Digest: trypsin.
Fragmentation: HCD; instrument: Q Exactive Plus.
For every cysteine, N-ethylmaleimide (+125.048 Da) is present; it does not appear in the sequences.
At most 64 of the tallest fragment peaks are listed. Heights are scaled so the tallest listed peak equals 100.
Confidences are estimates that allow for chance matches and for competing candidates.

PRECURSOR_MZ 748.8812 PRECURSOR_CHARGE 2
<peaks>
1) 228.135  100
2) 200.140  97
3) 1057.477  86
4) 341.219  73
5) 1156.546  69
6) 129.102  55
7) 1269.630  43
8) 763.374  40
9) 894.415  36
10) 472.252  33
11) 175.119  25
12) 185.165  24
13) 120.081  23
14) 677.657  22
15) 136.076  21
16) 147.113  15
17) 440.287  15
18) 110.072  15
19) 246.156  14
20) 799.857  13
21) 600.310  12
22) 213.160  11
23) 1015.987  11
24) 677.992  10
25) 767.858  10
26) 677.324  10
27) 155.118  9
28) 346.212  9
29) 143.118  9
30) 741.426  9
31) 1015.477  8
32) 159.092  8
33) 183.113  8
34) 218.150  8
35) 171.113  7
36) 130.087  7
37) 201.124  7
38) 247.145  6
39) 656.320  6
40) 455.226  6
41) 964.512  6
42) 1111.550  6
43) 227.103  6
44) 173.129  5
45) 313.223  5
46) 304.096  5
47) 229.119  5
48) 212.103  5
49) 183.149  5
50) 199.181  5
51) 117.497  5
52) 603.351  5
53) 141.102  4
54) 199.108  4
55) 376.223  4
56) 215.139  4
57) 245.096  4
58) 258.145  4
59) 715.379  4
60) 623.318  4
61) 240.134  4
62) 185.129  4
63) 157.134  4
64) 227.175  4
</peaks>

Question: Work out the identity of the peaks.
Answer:
* 228.135 = b2
* 200.140 = a2
* 1057.477 = y8
* 341.219 = b3
* 1156.546 = y9
* 1269.630 = y10
* 763.374 = y6
* 894.415 = y7
* 472.252 = y4
* 175.119 = y1
* 185.165 = internal-IV-CO
* 136.076 = imm Y
* 440.287 = b4
* 246.156 = y2
* 600.310 = y5
* 213.160 = internal-IV
* 455.226 = y4-NH3
* 227.103 = internal-PE
* 313.223 = a3
* 199.181 = internal-II-CO
* 603.351 = b5
* 199.108 = internal-PE-CO
* 376.223 = internal-IVY
* 227.175 = internal-II

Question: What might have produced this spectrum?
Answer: NIIVYMYQPEAR
P(correct): 99%

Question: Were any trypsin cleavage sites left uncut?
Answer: No, none.

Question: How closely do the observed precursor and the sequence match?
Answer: The computed m/z is 748.8819; the error is therefore -1.0 ppm.